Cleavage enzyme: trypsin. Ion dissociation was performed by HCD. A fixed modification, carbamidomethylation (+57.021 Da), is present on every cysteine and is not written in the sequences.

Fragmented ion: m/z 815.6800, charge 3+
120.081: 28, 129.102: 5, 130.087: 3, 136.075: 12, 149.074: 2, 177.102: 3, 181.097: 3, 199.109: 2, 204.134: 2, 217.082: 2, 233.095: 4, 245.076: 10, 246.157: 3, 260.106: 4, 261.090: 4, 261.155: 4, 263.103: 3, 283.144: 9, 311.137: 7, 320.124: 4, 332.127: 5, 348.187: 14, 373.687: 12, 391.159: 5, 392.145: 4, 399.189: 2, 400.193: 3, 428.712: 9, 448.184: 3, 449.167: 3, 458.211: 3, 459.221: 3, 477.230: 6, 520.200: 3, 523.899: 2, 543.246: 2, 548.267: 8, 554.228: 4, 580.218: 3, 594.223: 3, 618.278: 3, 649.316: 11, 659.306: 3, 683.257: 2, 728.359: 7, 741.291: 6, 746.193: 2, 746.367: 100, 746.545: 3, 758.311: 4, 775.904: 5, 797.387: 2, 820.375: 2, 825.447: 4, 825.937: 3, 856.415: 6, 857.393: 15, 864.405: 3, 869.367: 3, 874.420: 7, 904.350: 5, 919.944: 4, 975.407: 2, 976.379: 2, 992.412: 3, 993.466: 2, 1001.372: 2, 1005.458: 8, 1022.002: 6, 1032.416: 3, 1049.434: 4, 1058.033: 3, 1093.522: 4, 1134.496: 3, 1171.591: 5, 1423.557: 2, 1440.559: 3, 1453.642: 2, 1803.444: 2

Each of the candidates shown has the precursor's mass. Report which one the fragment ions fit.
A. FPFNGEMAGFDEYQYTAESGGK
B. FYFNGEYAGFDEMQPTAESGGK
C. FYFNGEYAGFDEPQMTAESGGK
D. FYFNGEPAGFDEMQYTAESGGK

B: FYFNGEYAGFDEMQPTAESGGK. b and y ions matched in the spectrum: 6 for A, 17 for B, 15 for C and 9 for D.

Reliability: 99%
Fragment matches: imm F at 120.08; y1-H2O+ at 129.10; y1-NH3+ at 130.09; imm Y at 136.08; int(PT-H2O) at 181.10; int(PT) at 199.11; y2+ at 204.13; int(ES) at 217.08; int(EM-CO) at 233.10; int(DE) at 245.08; int(MQ) at 260.11; int(EM) at 261.09; y3+ at 261.16; int(FD) at 263.10; a2+ at 283.14; b2+ at 311.14; int(GFD) at 320.12; y4+ at 348.19; y8++ at 373.69; int(AGFD) at 391.16; int(FDE) at 392.15; int(PTAE) at 399.19; y9-H2O++ at 428.71; int(FNGE) at 448.18; int(GFDE) at 449.17; b3+ at 458.21; y5-H2O+ at 459.22; y5+ at 477.23; y6+ at 548.27; y7+ at 649.32; y8-H2O+ at 728.36; b6-NH3+ at 741.29; y8+ at 746.37; b6+ at 758.31; y9-H2O+ at 856.42; y9-NH3+ at 857.39; y9+ at 874.42; b7-NH3+ at 904.35; b8+ at 992.41; y10+ at 1005.46; b9-NH3+ at 1032.42; b9+ at 1049.43; y11+ at 1134.50; b12-NH3+ at 1423.56; b12+ at 1440.56